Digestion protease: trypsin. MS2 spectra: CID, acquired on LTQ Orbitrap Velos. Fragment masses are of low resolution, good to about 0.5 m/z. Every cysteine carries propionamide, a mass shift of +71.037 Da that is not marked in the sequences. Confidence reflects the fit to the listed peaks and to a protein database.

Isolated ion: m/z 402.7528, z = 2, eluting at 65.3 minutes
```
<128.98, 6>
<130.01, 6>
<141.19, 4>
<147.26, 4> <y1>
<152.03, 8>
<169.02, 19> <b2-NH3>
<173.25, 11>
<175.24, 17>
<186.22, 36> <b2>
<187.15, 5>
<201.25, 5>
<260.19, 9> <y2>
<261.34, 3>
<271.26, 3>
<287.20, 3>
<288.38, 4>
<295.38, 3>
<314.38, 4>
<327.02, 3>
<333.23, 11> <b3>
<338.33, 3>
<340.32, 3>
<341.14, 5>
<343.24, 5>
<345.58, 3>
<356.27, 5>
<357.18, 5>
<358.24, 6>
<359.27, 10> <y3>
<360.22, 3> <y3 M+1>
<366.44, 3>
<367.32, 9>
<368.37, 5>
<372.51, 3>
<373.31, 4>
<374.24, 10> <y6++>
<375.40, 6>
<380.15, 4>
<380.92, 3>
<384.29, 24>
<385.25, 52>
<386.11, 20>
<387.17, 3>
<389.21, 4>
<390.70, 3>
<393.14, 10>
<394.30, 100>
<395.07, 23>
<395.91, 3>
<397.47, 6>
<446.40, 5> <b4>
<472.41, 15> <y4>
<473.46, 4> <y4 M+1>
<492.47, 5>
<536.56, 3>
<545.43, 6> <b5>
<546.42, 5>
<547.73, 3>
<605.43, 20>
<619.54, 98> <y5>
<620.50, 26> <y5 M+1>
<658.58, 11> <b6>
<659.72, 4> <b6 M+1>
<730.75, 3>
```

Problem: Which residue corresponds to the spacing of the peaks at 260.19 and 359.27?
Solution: The gap comes to 99.08. The residue that fits is valine (V), residue mass 99.07.

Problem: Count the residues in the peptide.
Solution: Residue count: 7.

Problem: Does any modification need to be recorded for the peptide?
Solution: No modification to report.

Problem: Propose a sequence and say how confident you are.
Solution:
- GQFLVLK (99%)

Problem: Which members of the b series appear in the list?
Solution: b2, b3, b4, b5 and b6.